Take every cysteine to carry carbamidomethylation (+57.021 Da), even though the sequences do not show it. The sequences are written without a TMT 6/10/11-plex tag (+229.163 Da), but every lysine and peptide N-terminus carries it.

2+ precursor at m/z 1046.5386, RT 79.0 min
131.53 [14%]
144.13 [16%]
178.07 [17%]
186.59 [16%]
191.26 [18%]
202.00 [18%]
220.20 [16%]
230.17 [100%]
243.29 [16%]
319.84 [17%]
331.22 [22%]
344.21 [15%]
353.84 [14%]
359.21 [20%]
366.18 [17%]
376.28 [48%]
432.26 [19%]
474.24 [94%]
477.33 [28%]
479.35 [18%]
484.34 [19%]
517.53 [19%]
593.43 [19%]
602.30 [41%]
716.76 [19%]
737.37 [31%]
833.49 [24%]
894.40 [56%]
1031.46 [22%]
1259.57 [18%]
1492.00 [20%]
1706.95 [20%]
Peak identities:
m/z 376.28: y1
m/z 477.33: y2
m/z 833.49: y6
m/z 359.21: b1
m/z 474.24: b2
m/z 602.30: b3
m/z 894.40: b5
m/z 1031.46: b6
m/z 1259.57: b8
m/z 331.22: a1
m/z 366.18: HLD internal
m/z 230.17: tag ion
Candidate peptides:
* EDQYEHLDAADVTK (prob. 99%)
Theoretical neutral mass: 2091.0526 Da | Precursor error: +4.8 ppm | Observed mass: 2091.063 Da | Order taken from the database: Y4-E5, L7-D8, A9-V12

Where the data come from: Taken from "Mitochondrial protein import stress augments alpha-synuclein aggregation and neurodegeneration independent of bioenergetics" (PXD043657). The sample was sourced from Mus musculus. Sample details: material: spinal cord, Triton X-100 insoluble fraction; extract: 0.5% Triton X-100 insoluble fraction. Protease: trypsin. The instrument in this experiment was Orbitrap Fusion Lumos.